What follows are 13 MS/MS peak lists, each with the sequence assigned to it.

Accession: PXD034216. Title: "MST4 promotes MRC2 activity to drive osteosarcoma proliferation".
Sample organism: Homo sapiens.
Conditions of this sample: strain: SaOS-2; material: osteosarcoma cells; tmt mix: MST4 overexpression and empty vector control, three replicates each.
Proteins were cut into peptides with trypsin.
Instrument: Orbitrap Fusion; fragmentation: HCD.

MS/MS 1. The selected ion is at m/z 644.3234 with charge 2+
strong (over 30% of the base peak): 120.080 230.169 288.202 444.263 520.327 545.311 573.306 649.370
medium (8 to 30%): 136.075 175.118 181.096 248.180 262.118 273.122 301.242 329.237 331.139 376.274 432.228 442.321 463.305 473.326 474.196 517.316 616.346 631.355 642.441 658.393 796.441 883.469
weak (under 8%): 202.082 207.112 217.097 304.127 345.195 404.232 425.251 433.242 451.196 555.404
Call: [Acetyl]-TFNSFEGSK[TMT6plex] (near certain, 99%)
Formula: C55[13C]4H87N12[15N]O19 | Calculated monoisotopic mass: 1286.6346 Da | Precursor error: -1.8 ppm | From protein: E3 ubiquitin-protein ligase XIAP (XIAP, P98170) | Position in protein: 2-10 | Protein's organism: Homo sapiens
Peak labels:
y1 376.274
y2 463.305
y3 520.327
y4 649.370
y5 796.441
y6 883.469
y4-H2O 631.355
b2-H2O 273.122
b4-H2O 474.196
immonium F 120.080
intact tag 230.169

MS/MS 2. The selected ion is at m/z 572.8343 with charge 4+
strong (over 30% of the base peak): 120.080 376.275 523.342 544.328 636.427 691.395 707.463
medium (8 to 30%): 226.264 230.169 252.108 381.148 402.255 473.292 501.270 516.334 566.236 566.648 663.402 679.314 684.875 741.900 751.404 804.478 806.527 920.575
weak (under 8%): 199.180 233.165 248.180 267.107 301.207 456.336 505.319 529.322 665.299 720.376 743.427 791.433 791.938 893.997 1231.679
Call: [TMT6plex]-ATAAFILANEHNVALFK[TMT6plex] (near certain, 99%)
Formula: C101[13C]8H172N24[15N]2O27 | Calculated monoisotopic mass: 2287.3094 Da | Precursor error: -0.6 ppm | From protein: Importin-5 (IPO5, O00410) | Position in protein: 196-212 | Protein's organism: Homo sapiens
Peak labels:
y1 376.275
y2 523.342
y3 636.427
y4 707.463
y5 806.527
y6 920.575
y7 2+ 529.322
b1 301.207
b2 402.255
b3 473.292
b4 544.328
b5 691.395
b6 804.478
b10 1231.679
b11 2+ 684.875
b12 2+ 741.900
b13 2+ 791.433
a4 516.334
a5 663.402
HN internal 252.108
EH internal 267.107
NEH internal 381.148
immonium F 120.080
intact tag 230.169
b13 2+ M+1 791.938

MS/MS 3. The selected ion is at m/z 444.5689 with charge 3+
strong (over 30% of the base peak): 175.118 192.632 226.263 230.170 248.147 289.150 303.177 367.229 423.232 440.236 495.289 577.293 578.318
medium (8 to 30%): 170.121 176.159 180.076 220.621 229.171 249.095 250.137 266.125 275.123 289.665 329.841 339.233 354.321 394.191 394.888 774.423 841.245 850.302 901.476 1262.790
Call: [TMT6plex]-HQM[Oxidation]LHHQR (near certain, 99%)
Formula: C53[13C]4H91N20[15N]O14S | Calculated monoisotopic mass: 1330.6880 Da | Precursor error: -2.3 ppm | From protein: YLP motif-containing protein 1 (YLPM1, P49750) | Position in protein: 125-132 | Protein's organism: Homo sapiens
Peak labels:
y1 175.118
y2 303.177
y3 440.236
y3 2+ 220.621
y4 577.293
y4 2+ 289.150
b1 367.229
b2 495.289
b2 2+ 248.147
y7-CH4SO 901.476
a1 339.233
HQ internal 266.125
HH internal 275.123
intact tag 230.170

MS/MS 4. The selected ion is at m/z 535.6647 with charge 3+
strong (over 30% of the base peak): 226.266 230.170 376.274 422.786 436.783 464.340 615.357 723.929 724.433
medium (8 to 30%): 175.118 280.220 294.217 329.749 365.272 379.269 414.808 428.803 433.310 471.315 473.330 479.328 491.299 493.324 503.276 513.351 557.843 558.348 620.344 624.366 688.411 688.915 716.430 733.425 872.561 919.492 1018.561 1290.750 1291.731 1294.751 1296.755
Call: [TMT6plex]-K[TMT6plex]VGEIEDK[TMT6plex] (near certain, 99%)
Formula: C63[13C]12H128N13[15N]3O21 | Calculated monoisotopic mass: 1603.9754 Da | Precursor error: -1.9 ppm | From protein: Golgin subfamily B member 1 (GOLGB1, Q14789) | Position in protein: 2672-2679 | Protein's organism: Homo sapiens
Peak labels:
y1 376.274
y2 491.299
y3 620.344
y4 733.425
y6 919.492
y7 1018.561
b1 2+ 294.217
b4 872.561
b4 2+ 436.783
b5 2+ 493.324
b6 2+ 557.843
b7 2+ 615.357
intact tag 230.170
b6 2+ M+1 558.348

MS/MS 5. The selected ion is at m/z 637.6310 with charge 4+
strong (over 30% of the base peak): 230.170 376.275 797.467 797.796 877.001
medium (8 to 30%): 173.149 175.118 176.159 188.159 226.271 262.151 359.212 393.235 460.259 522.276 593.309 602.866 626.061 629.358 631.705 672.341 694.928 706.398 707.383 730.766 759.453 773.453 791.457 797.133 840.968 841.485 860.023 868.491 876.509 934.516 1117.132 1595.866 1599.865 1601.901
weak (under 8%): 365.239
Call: [TMT6plex]-ETPDK[TMT6plex]VELSK[TMT6plex]EEVK[TMT6plex] (very likely, 90%)
Formula: C102[13C]16H199N21[15N]4O35 | Calculated monoisotopic mass: 2546.4979 Da | Precursor error: -1.2 ppm | From protein: Periodic tryptophan protein 1 homolog (PWP1, Q13610) | Position in protein: 20-33 | Protein's organism: Homo sapiens
Peak labels:
y1 376.275
y10 3+ 626.061
b1 359.212
b2 460.259
b4 672.341
b7 2+ 629.358
intact tag 230.170

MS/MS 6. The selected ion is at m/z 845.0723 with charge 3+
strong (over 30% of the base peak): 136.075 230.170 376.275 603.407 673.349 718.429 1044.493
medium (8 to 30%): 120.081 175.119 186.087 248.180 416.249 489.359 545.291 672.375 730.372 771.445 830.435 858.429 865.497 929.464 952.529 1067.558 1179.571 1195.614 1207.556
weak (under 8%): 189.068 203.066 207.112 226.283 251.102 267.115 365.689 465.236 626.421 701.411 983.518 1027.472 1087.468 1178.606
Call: [TMT6plex]-WEQGQADYMGADSFDNIK[TMT6plex] (near certain, 99%)
Formula: C106[13C]8H167N25[15N]2O36S | Calculated monoisotopic mass: 2532.1997 Da | Precursor error: -1.8 ppm | From protein: Glycogenin-1 (GYG1, P46976) | Position in protein: 325-342 | Protein's organism: Homo sapiens
Peak labels:
y1 376.275
y2 489.359
y3 603.407
y4 718.429
y5 865.497
y6 952.529
y7 1067.558
y9 1195.614
b1 416.249
b2 545.291
b3 673.349
b4 730.372
b5 858.429
b6 929.464
b7 1044.493
b8 1207.556
b7-NH3 1027.472
a5 830.435
QG internal 186.087
MG internal 189.068
DS internal 203.066
immonium F 120.081
immonium Y 136.075
intact tag 230.170

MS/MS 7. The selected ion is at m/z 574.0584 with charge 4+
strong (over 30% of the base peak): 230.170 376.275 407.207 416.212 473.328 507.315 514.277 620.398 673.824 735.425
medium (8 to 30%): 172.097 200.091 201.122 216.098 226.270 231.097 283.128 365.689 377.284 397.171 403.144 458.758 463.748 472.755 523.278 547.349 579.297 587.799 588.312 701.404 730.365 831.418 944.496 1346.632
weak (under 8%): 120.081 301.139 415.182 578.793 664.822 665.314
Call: [TMT6plex]-FHSETLTEGDLVDLMK[TMT6plex] (near certain, 99%)
Formula: C96[13C]8H167N21[15N]2O32S | Calculated monoisotopic mass: 2292.2077 Da | Precursor error: -1.4 ppm | From protein: Carbonyl reductase [NADPH] 3 (CBR3, O75828) | Position in protein: 158-173 | Protein's organism: Homo sapiens
Peak labels:
y1 376.275
y2 507.315
y3 620.398
y4 735.425
b4 730.365
b4 2+ 365.689
b5 831.418
b5 2+ 416.212
b6 944.496
b6 2+ 472.755
b7 2+ 523.278
b8 2+ 587.799
b10 1346.632
b10 2+ 673.824
b5-H2O 2+ 407.207
b6-H2O 2+ 463.748
b7-H2O 2+ 514.277
b8-H2O 2+ 578.793
b10-H2O 2+ 664.822
ET internal 231.097
TEGD internal 403.144
EGDL internal 415.182
immonium F 120.081
intact tag 230.170

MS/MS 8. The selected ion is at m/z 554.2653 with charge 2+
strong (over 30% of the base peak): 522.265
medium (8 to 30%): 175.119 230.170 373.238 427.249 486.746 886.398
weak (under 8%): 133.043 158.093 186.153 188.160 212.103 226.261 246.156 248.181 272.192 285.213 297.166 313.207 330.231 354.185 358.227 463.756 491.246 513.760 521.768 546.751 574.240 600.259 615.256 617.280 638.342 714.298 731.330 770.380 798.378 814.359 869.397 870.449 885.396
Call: [TMT6plex]-M[Oxidation]NPNC[Carbamidomethyl]AR (near certain, 98%)
Formula: C40[13C]4H75N14[15N]O14S2 | Calculated monoisotopic mass: 1106.5164 Da | Precursor error: -0.3 ppm | From protein: LIM and SH3 domain protein 1 (LASP1, Q14847) | Position in protein: 1-7 | Protein's organism: Homo sapiens
Peak labels:
y1 175.119
y2 246.156
y5 617.280
y6 731.330
b2 491.246
y1-NH3 158.093
y5-NH3 600.259
y6-NH3 714.298
b2-CH4SO 427.249
b4-CH4SO 638.342
b5-CH4SO 798.378
precursor-CH4SO 2+ 522.265
immonium C(cam) 133.043
intact tag 230.170

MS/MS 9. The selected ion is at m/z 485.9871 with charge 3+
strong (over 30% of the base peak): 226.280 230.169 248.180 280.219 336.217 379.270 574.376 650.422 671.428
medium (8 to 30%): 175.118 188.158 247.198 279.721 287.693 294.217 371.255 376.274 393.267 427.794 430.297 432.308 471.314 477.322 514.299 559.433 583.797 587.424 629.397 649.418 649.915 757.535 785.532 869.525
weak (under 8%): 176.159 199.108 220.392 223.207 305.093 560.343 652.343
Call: [TMT6plex]-K[TMT6plex]PTPPTK[TMT6plex] (near certain, 99%)
Formula: C59[13C]12H121N12[15N]3O16 | Calculated monoisotopic mass: 1454.9429 Da | Precursor error: -2.4 ppm | From protein: CD2-associated protein (CD2AP, Q9Y5K6) | Position in protein: 391-397 | Protein's organism: Homo sapiens
Peak labels:
y1 376.274
y2 477.322
y3 574.376
y3 2+ 287.693
y4 671.428
y4 2+ 336.217
y6 869.525
b1 587.424
b1 2+ 294.217
b3 785.532
b3 2+ 393.267
a1 559.433
a3 757.535
intact tag 230.169

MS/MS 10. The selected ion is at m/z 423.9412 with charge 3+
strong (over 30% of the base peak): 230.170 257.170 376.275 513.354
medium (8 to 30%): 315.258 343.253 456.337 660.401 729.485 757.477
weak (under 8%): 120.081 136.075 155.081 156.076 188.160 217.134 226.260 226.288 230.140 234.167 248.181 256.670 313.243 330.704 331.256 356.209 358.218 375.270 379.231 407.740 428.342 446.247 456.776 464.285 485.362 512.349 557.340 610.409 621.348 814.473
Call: [TMT6plex]-ILGPFHK[TMT6plex] (near certain, 99%)
Formula: C56[13C]8H102N12[15N]2O12 | Calculated monoisotopic mass: 1268.8011 Da | Precursor error: +0.5 ppm | From protein: Structural maintenance of chromosomes protein 4 (SMC4, Q9NTJ3) | Position in protein: 100-106 | Protein's organism: Homo sapiens
Peak labels:
y1 376.275
y2 2+ 257.170
y3 660.401
y3 2+ 330.704
y4 2+ 379.231
y5 814.473
y5 2+ 407.740
y6 2+ 464.285
b1 343.253
b2 456.337
b3 513.354
b4 610.409
b5 757.477
a1 315.258
a2 428.342
a3 485.362
a5 729.485
GP internal 155.081
immonium F 120.081
intact tag 230.170

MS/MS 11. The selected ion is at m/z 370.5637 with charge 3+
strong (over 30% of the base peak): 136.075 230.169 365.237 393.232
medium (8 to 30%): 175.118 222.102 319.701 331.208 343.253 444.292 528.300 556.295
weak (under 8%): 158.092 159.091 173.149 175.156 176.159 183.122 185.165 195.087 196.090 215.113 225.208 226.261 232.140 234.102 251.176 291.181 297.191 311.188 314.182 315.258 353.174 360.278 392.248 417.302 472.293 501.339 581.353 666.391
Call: [TMT6plex]-LWHLVGR (near certain, 99%)
Formula: C50[13C]4H85N14[15N]O10 | Calculated monoisotopic mass: 1108.6708 Da | Precursor error: -1.4 ppm | From protein: tRNA (34-2'-O)-methyltransferase regulator WDR6 (WDR6, Q9NNW5) | Position in protein: 324-330 | Protein's organism: Homo sapiens
Peak labels:
y1 175.118
y2 232.140
y3 331.208
y4 444.292
y5 581.353
y5 2+ 291.181
b1 343.253
b3 666.391
y1-NH3 158.092
y2-NH3 215.113
y3-NH3 314.182
a1 315.258
a2 501.339
immonium W 159.091
intact tag 230.169

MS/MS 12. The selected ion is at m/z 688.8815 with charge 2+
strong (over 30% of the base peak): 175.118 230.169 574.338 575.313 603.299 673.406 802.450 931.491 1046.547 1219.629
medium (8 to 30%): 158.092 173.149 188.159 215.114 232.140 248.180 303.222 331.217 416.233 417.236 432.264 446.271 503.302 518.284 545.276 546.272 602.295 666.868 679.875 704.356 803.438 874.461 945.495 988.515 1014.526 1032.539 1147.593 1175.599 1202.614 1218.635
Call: [TMT6plex]-TTAAVEETIGR (near certain, 99%)
Formula: C55[13C]4H102N15[15N]O21 | Calculated monoisotopic mass: 1375.7510 Da | Precursor error: -1.9 ppm | From protein: A-kinase anchor protein 9 (AKAP9, Q99996) | Position in protein: 1741-1751 | Protein's organism: Homo sapiens
Peak labels:
y1 175.118
y2 232.140
y4 446.271
y5 575.313
y6 704.356
y8 874.461
y9 945.495
y10 1046.547
b1 331.217
b2 432.264
b3 503.302
b4 574.338
b5 673.406
b6 802.450
b7 931.491
b8 1032.539
y1-NH3 158.092
y2-NH3 215.114
b8-H2O 1014.526
a1 303.222
precursor-H2O 2+ 679.875
intact tag 230.169

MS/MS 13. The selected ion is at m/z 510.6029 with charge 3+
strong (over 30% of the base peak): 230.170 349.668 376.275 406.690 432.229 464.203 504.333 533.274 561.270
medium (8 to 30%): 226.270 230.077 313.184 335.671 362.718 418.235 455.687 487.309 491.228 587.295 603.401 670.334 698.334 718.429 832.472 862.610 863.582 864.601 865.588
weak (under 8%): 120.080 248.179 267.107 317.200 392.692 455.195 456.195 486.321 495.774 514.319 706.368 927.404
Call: [TMT6plex]-SDEHNDVQK[TMT6plex] (near certain, 99%)
Formula: C58[13C]8H106N16[15N]2O23 | Calculated monoisotopic mass: 1528.7887 Da | Precursor error: -1.2 ppm | From protein: Utrophin (UTRN, P46939) | Position in protein: 26-34 | Protein's organism: Homo sapiens
Peak labels:
y1 376.275
y2 504.333
y3 603.401
y4 718.429
y5 832.472
b1 317.200
b2 432.229
b3 561.270
b4 698.334
b4 2+ 349.668
b5 2+ 406.690
b6 927.404
b6 2+ 464.203
y2-H2O 486.321
y2-NH3 487.309
b6-H2O 2+ 455.195
b6-NH3 2+ 455.687
a3 533.274
a4 670.334
ND internal 230.077
EH internal 267.107
intact tag 230.170